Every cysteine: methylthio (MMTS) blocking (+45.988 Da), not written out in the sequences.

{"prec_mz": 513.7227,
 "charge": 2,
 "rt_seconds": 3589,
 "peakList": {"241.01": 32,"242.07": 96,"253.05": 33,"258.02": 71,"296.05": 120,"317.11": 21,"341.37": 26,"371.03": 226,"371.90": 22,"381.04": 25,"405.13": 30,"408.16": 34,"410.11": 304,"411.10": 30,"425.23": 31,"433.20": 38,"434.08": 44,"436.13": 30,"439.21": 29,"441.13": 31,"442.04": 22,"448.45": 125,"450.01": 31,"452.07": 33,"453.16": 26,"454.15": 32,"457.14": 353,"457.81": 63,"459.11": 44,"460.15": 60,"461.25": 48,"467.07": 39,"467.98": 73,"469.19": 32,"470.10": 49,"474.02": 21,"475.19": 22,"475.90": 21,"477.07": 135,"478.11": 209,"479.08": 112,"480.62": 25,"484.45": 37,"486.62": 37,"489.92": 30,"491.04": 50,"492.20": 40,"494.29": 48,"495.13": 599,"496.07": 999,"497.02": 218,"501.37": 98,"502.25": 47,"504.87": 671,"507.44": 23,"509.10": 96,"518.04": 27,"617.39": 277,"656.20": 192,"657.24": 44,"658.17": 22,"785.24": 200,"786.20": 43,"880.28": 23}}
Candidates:
#1 (ac)-AQEFVNCK, firm, 99%
Modified residues: acetylation on the N-terminus
Formula: C43H67N11O14S2
Error: -0.2 ppm
Cleavages seen: 7 of 7
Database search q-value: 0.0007
Protein: Glutaredoxin-1 (GLRX, P35754)
Protein positions: 2-9
Species: Homo sapiens
Precursor neutral mass: 1025.431 Da
Peaks accounted for:
242.07,b_2+
296.05,y_2+
371.03,b_3+
371.90,b_3+ isotope
410.11,y_3+
411.10,y_3+ isotope
457.14,y_7++
504.87,precursor-H2O++
509.10,y_4+
656.20,y_5+
657.24,y_5+ isotope
785.24,y_6+
786.20,y_6+ isotope
880.28,b_7+

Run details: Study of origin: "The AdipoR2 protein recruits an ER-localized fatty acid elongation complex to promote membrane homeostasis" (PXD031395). Species listed for the study: Caenorhabditis elegans and Homo sapiens. Anti-HA immunoprecipitation, glycine elution; FASP (worms) or S-Trap (HEK293) trypsin digestion, C18 desalting; nanoLC C18 reversed-phase, data-dependent acquisition on Q Exactive HF (HCD) or Orbitrap Fusion (CID, ion trap); Proteome Discoverer/Mascot search. Sample conditions: material: whole worms; extract: anti-HA immunoprecipitate; method: Orbitrap Fusion, CID ion trap. Protease used: trypsin. Spectra were acquired by CID fragmentation. Fragment tolerance: 0.5 m/z.